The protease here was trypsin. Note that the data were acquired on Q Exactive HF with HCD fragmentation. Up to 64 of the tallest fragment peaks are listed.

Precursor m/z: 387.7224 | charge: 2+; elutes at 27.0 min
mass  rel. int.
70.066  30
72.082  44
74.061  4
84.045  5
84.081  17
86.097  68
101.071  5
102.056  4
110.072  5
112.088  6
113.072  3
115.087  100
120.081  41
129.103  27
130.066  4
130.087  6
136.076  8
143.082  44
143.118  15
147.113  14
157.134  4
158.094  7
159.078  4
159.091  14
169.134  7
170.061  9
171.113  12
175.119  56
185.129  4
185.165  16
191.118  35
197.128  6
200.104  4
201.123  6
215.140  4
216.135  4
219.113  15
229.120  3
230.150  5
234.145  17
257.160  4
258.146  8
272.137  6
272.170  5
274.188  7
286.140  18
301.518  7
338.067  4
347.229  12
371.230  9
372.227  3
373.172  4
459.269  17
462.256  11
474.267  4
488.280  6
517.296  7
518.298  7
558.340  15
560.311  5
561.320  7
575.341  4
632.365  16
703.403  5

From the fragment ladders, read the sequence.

The precursor m/z of 387.7224 at charge 2+ translates to a neutral mass of 773.430 Da.

y ions, from the C-terminus, starting at water plus a proton (19.018):
y1 147.113: +128.095 = K
y2 234.145: +87.032 = S
y3 347.229: +113.084 = L/I
y4 462.256: +115.027 = D
y5 575.341: +113.085 = L/I
y6 632.365: +57.024 = G
y7 703.403: +71.038 = A
Gap from the last y ion to MH+: 71.03 = A

b series, reading in from the N-terminus, initial value a proton (1.007):
b2 143.082: +142.075 = possibly A + A
b3 200.104: +57.022 = G

The peptide assignment is AAGLDLSK, for which the calculated mass is 773.428 Da. Caveat: nothing in these steps tells L from I.

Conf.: almost certain
Fragment annotation: 84.08 [K-NH3 immonium]; 86.10 [L/I immonium]; 115.09 [a2+]; 129.10 [y1-H2O+]; 130.09 [y1-NH3+]; 143.08 [b2+]; 147.11 [y1+]; 200.10 [b3+]; 216.14 [y2-H2O+]; 234.15 [y2+]; 286.14 [int. GLD]; 347.23 [y3+]; 462.26 [y4+]; 575.34 [y5+]; 632.37 [y6+]; 703.40 [y7+]